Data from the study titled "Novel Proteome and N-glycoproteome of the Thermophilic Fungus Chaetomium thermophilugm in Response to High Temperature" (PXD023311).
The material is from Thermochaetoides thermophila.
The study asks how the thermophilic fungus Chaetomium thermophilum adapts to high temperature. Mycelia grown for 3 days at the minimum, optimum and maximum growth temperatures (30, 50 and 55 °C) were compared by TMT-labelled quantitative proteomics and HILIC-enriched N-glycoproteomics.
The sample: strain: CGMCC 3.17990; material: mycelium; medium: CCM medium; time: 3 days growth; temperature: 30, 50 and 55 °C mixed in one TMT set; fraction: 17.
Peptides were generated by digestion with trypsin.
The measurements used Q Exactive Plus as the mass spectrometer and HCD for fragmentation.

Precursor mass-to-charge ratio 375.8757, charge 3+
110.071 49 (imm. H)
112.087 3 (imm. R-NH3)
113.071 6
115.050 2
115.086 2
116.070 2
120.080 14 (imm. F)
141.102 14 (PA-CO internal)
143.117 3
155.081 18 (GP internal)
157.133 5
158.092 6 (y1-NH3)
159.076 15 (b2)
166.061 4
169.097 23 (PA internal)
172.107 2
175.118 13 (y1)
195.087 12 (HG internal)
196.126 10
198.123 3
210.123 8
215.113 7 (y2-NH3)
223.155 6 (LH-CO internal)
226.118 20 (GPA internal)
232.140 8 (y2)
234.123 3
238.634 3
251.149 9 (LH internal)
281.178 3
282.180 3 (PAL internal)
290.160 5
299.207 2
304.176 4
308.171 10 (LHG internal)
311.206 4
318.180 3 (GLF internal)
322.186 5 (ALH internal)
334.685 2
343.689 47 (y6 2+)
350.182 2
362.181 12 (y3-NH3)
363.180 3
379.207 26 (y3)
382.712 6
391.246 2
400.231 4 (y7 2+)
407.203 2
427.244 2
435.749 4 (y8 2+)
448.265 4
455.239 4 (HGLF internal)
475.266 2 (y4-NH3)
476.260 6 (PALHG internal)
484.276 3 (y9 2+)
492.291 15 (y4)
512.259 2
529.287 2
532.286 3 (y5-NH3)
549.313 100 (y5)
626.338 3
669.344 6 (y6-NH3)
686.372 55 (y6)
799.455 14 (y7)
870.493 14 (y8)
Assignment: TGPALHGLFGR (99%)
Elemental formula: C51H80N16O13 | Theoretical neutral mass: 1124.6091 Da | Mass error: -3.4 ppm | Bonds covered: 9 of 10 | Protein: Cytochrome c (CTHT_0002850, G0RZG2) | Observed mass: 1124.605 Da | Residues whose order the peaks leave open: T1-G2